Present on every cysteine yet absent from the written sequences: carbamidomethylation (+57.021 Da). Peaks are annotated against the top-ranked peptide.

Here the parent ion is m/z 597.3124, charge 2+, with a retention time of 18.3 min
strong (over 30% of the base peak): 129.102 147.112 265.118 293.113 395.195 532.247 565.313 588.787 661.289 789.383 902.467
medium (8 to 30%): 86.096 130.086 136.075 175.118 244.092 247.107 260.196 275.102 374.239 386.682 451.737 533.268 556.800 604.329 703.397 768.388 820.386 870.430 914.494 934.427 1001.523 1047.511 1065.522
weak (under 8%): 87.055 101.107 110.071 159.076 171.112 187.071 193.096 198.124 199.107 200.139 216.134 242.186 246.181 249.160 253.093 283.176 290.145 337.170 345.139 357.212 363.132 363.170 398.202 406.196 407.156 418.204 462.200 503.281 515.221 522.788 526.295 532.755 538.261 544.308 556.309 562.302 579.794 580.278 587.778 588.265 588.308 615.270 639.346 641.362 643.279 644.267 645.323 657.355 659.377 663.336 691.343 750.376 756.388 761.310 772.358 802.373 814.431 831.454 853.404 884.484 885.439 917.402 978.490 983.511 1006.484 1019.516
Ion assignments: 86.10 -> imm. L/I; 87.06 -> imm. N; 101.11 -> a1; 129.10 -> y1-H2O; 130.09 -> y1-NH3; 147.11 -> y1; 198.12 -> b2-H2O; 199.11 -> b2-NH3; 216.13 -> b2; 242.19 -> y2-H2O; 260.20 -> y2; 337.17 -> b6-H2O++; 345.14 -> int. TEN; 357.21 -> y3-NH3; 363.13 -> int. SM[+15.9949]Q; 363.17 -> b3; 374.24 -> y3; 462.20 -> int. SM[+15.9949]QV; 503.28 -> y4; 526.30 -> b5-CH4SO; 533.27 -> y9++; 565.31 -> precursor-CH4SO++; 588.31 -> precursor-H2O++; 604.33 -> y5; 691.34 -> b6; 703.40 -> y6; 756.39 -> b7-CH4SO; 802.37 -> b7-H2O; 814.43 -> y7-NH3; 820.39 -> b7; 831.45 -> y7; 870.43 -> b8-CH4SO; 914.49 -> y8-CH4SO; 917.40 -> b8-NH3; 934.43 -> b8; 978.49 -> y8; 983.51 -> b9-CH4SO; 1001.52 -> y9-CH4SO; 1019.52 -> a9; 1047.51 -> b9; 1065.52 -> y9
Best match: KSM[+15.9949]QVTENIK
Confidence in the match: near certain, 99%
Molecular formula: C49H88N14O18S
Mass error: -1.6 ppm
Explained intensity: 41%
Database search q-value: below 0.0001
Protein match: Dipeptidyl-peptidase (PI172_1995, A0AAD1F7Y0)
Protein's organism: Prevotella intermedia
Order not fixed by the main ion series: none
Likely co-fragmented peptide: EYIKENQDR, charge 2, m/z 597.79; its peaks: 175.12 -> y1; 290.15 -> y2; 293.11 -> b2; 406.20 -> b3; 418.20 -> y3; 532.25 -> y4; 661.29 -> y5; 663.34 -> b5; 789.38 -> y6; 902.47 -> y7

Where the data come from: Species sampled: Prevotella intermedia ATCC 25611 = DSM 20706. The enzyme used for digestion was trypsin. The mass spectrometer used for acquisition was Orbitrap Fusion Lumos.